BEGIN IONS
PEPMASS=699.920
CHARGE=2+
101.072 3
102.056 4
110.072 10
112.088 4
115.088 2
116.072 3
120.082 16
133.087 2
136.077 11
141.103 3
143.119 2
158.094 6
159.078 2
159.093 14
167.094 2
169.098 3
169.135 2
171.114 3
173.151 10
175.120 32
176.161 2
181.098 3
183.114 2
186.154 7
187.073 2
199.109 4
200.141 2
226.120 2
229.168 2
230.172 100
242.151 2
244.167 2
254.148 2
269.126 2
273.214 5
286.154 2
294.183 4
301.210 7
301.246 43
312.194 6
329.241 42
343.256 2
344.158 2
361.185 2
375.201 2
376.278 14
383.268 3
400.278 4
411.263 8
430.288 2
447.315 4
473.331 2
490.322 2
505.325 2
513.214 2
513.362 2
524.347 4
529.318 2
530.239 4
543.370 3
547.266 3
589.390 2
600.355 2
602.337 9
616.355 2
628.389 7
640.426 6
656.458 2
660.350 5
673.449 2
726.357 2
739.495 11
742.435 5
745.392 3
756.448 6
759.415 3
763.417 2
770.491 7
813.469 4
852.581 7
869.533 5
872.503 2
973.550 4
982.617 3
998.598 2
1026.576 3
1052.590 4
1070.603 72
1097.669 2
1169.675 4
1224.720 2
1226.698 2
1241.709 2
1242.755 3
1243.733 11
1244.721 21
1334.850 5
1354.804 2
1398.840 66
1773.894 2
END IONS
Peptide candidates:
1) (+229.16)-VPTLVIWGER (0.99)
Monoisotopic mass: 1397.8234 Da
Explained intensity: 62%
Bonds covered: 8 of 9
From protein: Alpha/beta hydrolase (H16_A1537, Q0KBF2)
Residues: 257-266
Taxon: Cupriavidus necator
Fragment annotation: y1+ (175.120) | y3+ (361.185) | y4+ (547.266) | y5+ (660.350) | y6+ (759.415) | y7+ (872.503) | y8+ (973.550) | y9+ (1070.603) | b1+ (329.241) | b4+ (640.426) | b5+ (739.495) | b6+ (852.581) | b9+ (1224.720) | y1-NH3+ (158.094) | y2-H2O+ (286.154) | y3-NH3+ (344.158) | y4-NH3+ (530.239) | y9-H2O+ (1052.590) | a1+ (301.246) | prec+ (1398.840) | PTL-H2O internal (294.183) | PTL internal (312.194) | PTLV internal (411.263) | PTLVI internal (524.347) | immonium E (102.056) | immonium R-NH3 (112.088) | immonium W (159.093) | whole tag (230.172)

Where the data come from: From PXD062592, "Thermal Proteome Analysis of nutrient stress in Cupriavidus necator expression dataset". The specimen is from Cupriavidus necator H16. Experimental condition: strain: H16; material: cells. Peptides were produced with trypsin as the protease. The experiment used Q Exactive as its mass spectrometer. Processing: isotope clusters collapsed and converted to charge 1; other peaks left as measured.